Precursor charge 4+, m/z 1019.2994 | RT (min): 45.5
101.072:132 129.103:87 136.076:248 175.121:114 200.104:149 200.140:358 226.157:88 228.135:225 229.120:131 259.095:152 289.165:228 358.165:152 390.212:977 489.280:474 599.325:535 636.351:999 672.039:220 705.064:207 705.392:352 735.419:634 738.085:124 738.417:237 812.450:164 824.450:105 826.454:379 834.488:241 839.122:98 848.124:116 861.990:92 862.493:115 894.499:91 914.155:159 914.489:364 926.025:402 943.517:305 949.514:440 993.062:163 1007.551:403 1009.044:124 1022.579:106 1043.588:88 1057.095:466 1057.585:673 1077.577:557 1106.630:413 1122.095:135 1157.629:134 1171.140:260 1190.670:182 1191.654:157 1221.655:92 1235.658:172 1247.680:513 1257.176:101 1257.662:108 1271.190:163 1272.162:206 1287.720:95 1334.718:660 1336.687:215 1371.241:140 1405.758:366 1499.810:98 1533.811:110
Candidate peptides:
1. NIPKEMLPVYNKPVVQYVVEEAQASGLQDVVFVTNR, probability 0.99
PTMs: none | Elemental formula: C184H293N47O55S | Calculated monoisotopic mass: 4073.1296 Da | Precursor mass error: +9.5 ppm | Bond coverage: 25 of 35 | Protein: UTP--glucose-1-phosphate uridylyltransferase (galU, A0A4P6HL27)
Interpreted peaks:
ion	m/z
Imm-Q	101.07
Imm-Y	136.08
y1	175.12
int(AQ)	200.10
a2	200.14
int(PK)	226.16
b2	228.14
int(VE)	229.12
int(EE)	259.10
y2	289.17
int(VEE)	358.17
y3	390.21
y4	489.28
int(PKEML)	599.33
y5	636.35
b17^3	672.04
b18^3	705.06
b12-H2O^2	705.39
y6	735.42
b19^3	738.09
b19^3+i	738.42
b14^2	812.45
b7	826.45
y7	834.49
b15^2	861.99
b15^2+i	862.49
b24^3	914.16
b24^3+i	914.49
b16^2	926.03
y8	949.51
b17^2	1007.55
b9	1022.58
b18^2	1057.10
y9	1077.58
b19^2	1106.63
b20^2	1171.14
y10	1190.67
b21^2	1235.66
y11	1247.68
b22^2	1271.19
y12	1334.72
y13	1405.76
y14	1533.81

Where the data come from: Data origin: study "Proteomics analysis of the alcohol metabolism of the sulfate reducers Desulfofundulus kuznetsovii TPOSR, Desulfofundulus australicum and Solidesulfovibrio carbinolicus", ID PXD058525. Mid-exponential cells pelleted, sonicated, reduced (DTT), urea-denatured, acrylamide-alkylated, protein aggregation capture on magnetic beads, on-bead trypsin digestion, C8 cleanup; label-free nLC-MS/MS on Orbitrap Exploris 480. Recorded for this sample: material: cells; genotype: wild type; treatment: electron donor: ethanol; dose: 20 mM; medium: sulfate basal medium with cobalt and vitamin B12; time: mid-exponential phase. The proteins had been digested by trypsin. Mass spectrometer: Orbitrap Exploris 480. Fragmentation method: HCD.